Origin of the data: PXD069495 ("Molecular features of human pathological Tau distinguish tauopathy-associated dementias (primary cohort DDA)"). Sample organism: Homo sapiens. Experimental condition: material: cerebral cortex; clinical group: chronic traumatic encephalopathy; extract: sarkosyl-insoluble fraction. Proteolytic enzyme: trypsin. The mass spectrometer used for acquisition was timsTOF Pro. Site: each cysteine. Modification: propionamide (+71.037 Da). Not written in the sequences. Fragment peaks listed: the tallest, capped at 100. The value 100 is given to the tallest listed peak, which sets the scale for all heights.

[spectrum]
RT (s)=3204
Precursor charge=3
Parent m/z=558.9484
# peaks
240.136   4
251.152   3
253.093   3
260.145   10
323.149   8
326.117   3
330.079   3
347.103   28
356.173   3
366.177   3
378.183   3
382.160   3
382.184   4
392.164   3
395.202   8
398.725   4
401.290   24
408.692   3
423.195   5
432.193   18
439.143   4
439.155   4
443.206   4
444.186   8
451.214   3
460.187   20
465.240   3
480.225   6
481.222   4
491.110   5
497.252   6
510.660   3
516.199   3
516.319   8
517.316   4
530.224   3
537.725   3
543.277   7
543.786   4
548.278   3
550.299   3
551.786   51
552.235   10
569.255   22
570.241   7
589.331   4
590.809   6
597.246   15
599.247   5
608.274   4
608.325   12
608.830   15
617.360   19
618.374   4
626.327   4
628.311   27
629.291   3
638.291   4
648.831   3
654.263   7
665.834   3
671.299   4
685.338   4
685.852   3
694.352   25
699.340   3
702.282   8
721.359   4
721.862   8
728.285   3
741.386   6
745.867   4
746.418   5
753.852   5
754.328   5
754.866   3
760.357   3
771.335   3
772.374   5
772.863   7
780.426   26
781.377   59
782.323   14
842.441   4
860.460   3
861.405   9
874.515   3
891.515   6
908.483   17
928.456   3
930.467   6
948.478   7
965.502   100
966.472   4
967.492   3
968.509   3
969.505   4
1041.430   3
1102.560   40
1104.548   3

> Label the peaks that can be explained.
mz,ion
965.502,y8
781.377,y13^2+
551.786,y9^2+
1102.560,y9
347.103,int. CGD
780.426,y6
694.352,y12^2+
401.290,y3
460.187,b4
617.360,y5
432.193,a4
908.483,y7
608.830,y10^2+ isotope
608.325,y10^2+
260.145,a2
516.319,y4
948.478,y8-17
543.277,y9-17^2+
772.863,y13-17^2+
423.195,int. GDIH
772.374,y13-18^2+
685.338,y12-18^2+
251.152,int. IH
1041.430,b9-17
665.834,y11^2+
366.177,int. DIH

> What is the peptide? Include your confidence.
ICGDIHGQYTDLLR
Posterior probability: 0.99

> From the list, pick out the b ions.
b4.

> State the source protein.
Serine/threonine-protein phosphatase PP1-beta catalytic subunit (PPP1CB, P62140), residues 60 to 73.